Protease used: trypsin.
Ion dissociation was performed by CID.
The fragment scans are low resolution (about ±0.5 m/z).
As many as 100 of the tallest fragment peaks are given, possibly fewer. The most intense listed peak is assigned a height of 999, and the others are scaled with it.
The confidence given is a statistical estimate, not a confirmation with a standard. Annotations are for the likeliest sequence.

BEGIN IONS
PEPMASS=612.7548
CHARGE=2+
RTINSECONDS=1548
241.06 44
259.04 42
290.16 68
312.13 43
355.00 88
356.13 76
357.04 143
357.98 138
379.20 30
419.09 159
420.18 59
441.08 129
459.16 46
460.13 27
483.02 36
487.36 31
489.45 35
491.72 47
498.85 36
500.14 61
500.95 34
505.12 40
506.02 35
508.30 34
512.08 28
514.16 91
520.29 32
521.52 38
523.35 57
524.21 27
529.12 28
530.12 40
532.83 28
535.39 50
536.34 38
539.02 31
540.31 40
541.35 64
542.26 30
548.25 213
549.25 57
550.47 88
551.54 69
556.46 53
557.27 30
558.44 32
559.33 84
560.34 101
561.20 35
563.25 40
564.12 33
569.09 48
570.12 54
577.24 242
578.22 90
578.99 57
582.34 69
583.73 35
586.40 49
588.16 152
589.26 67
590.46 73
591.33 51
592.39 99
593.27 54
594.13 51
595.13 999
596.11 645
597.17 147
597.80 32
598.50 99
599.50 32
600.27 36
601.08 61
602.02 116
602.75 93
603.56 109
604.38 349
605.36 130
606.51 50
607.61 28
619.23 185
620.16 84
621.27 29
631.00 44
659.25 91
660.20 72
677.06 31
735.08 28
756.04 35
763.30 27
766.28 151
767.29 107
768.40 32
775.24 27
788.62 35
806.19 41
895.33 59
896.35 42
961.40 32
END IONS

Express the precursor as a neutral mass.
1223.495 Da = 2 × (m/z − 1.00728).

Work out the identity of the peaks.
y2	290.16
y3	419.09
y4	548.25
y5	619.23
y6	766.28
y7	895.33
b4	459.16
b7	806.19
b3-H2O	312.13
b4-H2O	441.08
b5-H2O	588.16
b6-H2O	659.25
parent-H2O^2+	603.56
y3 iso1	420.18
y4 iso1	549.25
b5-H2O iso1	589.26
y5 iso1	620.16
y7 iso1	896.35

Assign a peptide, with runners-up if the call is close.
EAEEFAEEDR
How sure: firm

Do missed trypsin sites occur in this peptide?
Zero missed sites.